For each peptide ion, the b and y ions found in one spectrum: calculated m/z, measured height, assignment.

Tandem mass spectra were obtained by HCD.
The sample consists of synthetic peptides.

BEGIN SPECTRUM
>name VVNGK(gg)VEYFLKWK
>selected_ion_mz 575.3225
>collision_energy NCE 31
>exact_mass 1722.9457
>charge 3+
[147.1128,17] "y1"
[199.1441,30] "b2"
[313.1870,4] "b3"
[333.1921,19] "y2"
[442.7551,6] "y6++"
[461.2871,12] "y3"
[507.2764,2] "y7++"
[556.8106,5] "y8++"
[574.3712,11] "y4"
[575.7982,8] "b9++"
[612.3464,4] "b5"
[677.8795,11] "y9++"
[706.3903,37] "y10++"
[721.4396,14] "y5"
[763.4117,100] "y11++"
[812.9459,35] "y12++"
[884.5029,16] "y6"
[1013.5455,19] "y7"
[1112.6139,22] "y8"
END SPECTRUM

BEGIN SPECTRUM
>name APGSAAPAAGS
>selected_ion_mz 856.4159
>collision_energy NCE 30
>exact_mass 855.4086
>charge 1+
[169.0972,12] "b2"
[234.1084,4] "y3"
[305.1456,3] "y4"
[313.1506,15] "b4"
[384.1878,42] "b5"
[402.1983,100] "y5"
[455.2249,46] "b6"
[473.2354,20] "y6"
[552.2776,6] "b7"
[623.3148,16] "b8"
[694.3519,17] "b9"
[751.3734,5] "b10"
[785.3788,7] "y10"
END SPECTRUM

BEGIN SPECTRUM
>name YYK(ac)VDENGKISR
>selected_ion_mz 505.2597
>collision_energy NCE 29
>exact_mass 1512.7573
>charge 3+
[175.1190,16] "y1"
[262.1510,59] "y2"
[280.6794,9] "y5++"
[327.1339,14] "b2"
[337.7008,7] "y6++"
[356.1711,1] "b5++"
[375.2350,98] "y3"
[402.2221,9] "y7++"
[459.7356,25] "y8++"
[497.2395,25] "b3"
[503.3300,5] "y4"
[509.2698,53] "y9++"
[560.3515,17] "y5"
[594.3226,100] "y10++"
[596.3079,2] "b4"
[674.3944,11] "y6"
[675.8542,44] "y11++"
[803.4370,9] "y7"
[918.4639,34] "y8"
[1017.5323,18] "y9"
END SPECTRUM

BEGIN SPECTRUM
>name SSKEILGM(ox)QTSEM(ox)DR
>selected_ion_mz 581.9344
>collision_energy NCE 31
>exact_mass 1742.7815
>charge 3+
[175.0713,6] "b2"
[175.1190,12] "y1"
[290.1459,7] "y2"
[303.1663,7] "b3"
[327.1316,6] "y5++"
[358.2029,5] "b7++"
[377.6554,5] "y6++"
[431.7206,7] "b8++"
[432.2089,22] "b4"
[437.1813,17] "y3"
[441.6847,3] "y7++"
[515.2025,7] "y8++"
[543.7131,6] "y9++"
[545.2930,38] "b5"
[546.2737,10] "b10++"
[566.2239,25] "y4"
[600.2552,6] "y10++"
[653.2559,100] "y5"
[658.3770,33] "b6"
[715.3985,37] "b7"
[754.3036,69] "y6"
[785.3660,8] "y13++"
[828.8820,1] "y14++"
[862.4339,14] "b8"
[882.3622,39] "y7"
[990.4924,5] "b9"
[1086.4191,3] "y9"
END SPECTRUM

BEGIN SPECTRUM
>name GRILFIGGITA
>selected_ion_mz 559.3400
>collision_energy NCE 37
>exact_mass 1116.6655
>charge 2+
[191.1026,56] "y2"
[214.1299,4] "b2"
[327.2139,2] "b3"
[379.2396,2] "b7++"
[440.2980,5] "b4"
[514.8162,5] "b10++"
[587.3664,18] "b5"
[700.4504,13] "b6"
[757.4719,11] "b7"
[814.4934,100] "b8"
[927.5775,22] "b9"
END SPECTRUM

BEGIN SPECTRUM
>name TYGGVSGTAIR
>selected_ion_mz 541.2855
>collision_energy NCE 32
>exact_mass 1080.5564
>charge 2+
[175.1190,7] "y1"
[265.1183,11] "b2"
[288.2030,1] "y2"
[322.1397,3] "b3"
[379.1612,3] "b4"
[460.2878,1] "y4"
[517.3093,9] "y5"
[604.3413,38] "y6"
[703.4097,6] "y7"
[760.4312,14] "y8"
[817.4526,100] "y9"
[980.5160,2] "y10"
END SPECTRUM

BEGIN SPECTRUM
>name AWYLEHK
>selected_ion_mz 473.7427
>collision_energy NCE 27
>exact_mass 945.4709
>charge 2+
[147.1128,3] "y1"
[258.1237,46] "b2"
[284.1717,15] "y2"
[345.1845,4] "y5++"
[413.2143,6] "y3"
[421.1870,5] "b3"
[438.2242,15] "y6++"
[526.2984,19] "y4"
[689.3617,100] "y5"
[800.3726,1] "b6"
[875.4410,5] "y6"
END SPECTRUM

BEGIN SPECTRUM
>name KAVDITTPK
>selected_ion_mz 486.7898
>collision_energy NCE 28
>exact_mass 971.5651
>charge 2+
[147.1128,7] "y1"
[200.1394,14] "b2"
[244.1656,77] "y2"
[299.2078,9] "b3"
[345.2133,14] "y3"
[414.2347,11] "b4"
[446.2609,9] "y4"
[527.3188,7] "b5"
[559.3450,20] "y5"
[628.3665,5] "b6"
[674.3719,34] "y6"
[729.4141,30] "b7"
[773.4404,75] "y7"
[826.4669,2] "b8"
[844.4775,100] "y8"
END SPECTRUM

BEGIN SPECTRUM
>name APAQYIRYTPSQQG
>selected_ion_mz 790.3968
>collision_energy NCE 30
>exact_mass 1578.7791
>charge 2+
[169.0972,42] "b2"
[204.0979,29] "y2"
[240.1343,31] "b3"
[332.1565,12] "y3"
[368.1928,21] "b4"
[419.1885,5] "y4"
[516.2413,70] "y5"
[531.2562,10] "b5"
[532.7798,12] "b9++"
[617.2889,8] "y6"
[644.3402,10] "b6"
[688.8515,18] "b12++"
[752.8808,11] "b13++"
[754.8782,18] "y13++"
[800.4413,19] "b7"
[936.4534,18] "y8"
[963.5047,14] "b8"
[1049.5375,25] "y9"
[1064.5524,100] "b9"
[1212.6007,29] "y10"
[1248.6372,22] "b11"
[1340.6593,11] "y11"
[1376.6957,40] "b12"
[1411.6964,20] "y12"
END SPECTRUM